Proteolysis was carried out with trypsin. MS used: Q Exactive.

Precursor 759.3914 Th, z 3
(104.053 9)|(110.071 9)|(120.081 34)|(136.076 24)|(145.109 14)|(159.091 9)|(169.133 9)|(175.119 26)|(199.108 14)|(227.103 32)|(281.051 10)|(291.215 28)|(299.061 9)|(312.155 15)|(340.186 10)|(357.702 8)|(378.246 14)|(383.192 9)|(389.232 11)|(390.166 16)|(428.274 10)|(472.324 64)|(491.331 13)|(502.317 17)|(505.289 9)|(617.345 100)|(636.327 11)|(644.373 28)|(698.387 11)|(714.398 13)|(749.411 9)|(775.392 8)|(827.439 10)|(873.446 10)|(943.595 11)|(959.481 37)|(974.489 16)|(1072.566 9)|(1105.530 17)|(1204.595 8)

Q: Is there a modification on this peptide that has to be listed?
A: Yes. Modification(s): an iTRAQ 4-plex tag on the N-terminus and deamidation on N16.

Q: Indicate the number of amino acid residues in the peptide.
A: 20 amino acid residues.

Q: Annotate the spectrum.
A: Imm-M (104.053), tag ion (145.109), y1 (175.119), b2 (389.232), y4 (472.324), b3 (502.317), b4 (617.345), y6 (644.373), b5 (714.398), y8 (873.446), b8 (959.481), y9 (974.489), b9 (1072.566), y10 (1105.530), y11 (1204.595)

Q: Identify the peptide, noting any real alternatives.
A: (itraq4)-MLLDPMGGIVMTNDGN(deam)AILR - 98%